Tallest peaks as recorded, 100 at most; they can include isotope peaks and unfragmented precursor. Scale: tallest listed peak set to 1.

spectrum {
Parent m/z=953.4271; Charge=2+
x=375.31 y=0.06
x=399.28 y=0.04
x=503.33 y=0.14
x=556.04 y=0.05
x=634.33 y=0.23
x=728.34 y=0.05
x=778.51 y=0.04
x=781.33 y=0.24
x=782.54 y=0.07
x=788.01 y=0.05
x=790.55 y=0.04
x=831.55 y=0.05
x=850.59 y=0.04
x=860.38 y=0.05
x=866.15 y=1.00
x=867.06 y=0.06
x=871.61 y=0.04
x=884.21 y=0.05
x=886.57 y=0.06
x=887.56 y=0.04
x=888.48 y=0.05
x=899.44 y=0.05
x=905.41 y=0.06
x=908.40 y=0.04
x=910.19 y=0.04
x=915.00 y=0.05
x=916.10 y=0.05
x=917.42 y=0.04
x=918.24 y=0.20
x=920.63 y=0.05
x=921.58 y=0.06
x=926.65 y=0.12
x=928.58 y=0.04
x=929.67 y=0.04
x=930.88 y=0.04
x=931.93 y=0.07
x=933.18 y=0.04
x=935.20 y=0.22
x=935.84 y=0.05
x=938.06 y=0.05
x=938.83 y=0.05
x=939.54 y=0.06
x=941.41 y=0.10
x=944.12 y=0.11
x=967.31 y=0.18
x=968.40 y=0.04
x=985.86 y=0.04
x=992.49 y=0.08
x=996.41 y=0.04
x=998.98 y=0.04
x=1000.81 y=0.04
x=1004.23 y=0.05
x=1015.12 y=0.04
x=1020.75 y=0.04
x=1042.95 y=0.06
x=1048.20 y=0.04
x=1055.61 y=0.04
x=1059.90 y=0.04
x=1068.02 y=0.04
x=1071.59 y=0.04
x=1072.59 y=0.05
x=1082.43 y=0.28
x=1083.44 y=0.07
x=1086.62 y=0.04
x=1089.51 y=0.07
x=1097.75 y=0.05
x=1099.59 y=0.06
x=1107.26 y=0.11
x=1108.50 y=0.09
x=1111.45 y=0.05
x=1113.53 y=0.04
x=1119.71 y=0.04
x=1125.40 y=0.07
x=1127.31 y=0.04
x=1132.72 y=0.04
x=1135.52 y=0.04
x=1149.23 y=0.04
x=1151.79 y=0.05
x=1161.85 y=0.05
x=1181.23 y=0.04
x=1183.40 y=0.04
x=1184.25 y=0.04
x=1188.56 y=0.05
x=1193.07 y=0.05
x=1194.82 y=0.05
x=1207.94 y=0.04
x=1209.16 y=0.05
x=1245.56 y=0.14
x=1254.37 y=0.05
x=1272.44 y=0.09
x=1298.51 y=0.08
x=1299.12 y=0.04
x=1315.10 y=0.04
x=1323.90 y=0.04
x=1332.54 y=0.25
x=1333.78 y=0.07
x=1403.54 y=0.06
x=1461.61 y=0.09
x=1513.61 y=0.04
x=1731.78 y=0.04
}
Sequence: EDSLESYDWFMGALSR
How sure: strong
PTMs: none
Calculated mass: 1904.8251 Da
Explained intensity: 30%
Cleavages seen: 10 of 15
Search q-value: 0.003
Precursor neutral mass: 1904.840 Da
What each peak is:
375.31: y3
503.33: y5
634.33: y6
781.33: y7
944.12: precursor-H2O^2+
967.31: y8
968.40: y8 isotope
1082.43: y9
1083.44: y9 isotope
1107.26: b9-H2O
1125.40: b9
1245.56: y10
1254.37: b10-H2O
1272.44: b10
1332.54: y11
1403.54: b11
1461.61: y12
1513.61: b13-H2O
1731.78: b15

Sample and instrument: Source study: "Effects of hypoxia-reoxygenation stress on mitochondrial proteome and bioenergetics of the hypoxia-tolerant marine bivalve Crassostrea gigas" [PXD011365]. Species: Magallana gigas. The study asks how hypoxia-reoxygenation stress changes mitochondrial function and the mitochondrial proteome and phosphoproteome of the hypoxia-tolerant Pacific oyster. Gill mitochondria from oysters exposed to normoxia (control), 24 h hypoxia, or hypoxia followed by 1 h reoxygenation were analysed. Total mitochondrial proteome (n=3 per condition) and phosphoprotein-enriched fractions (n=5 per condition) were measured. Recorded for this sample: material: gill mitochondria; extract: phosphoprotein-enriched mitochondrial proteins. The peptides result from digestion with trypsin. The fragment scans are low resolution (about ±0.5 m/z).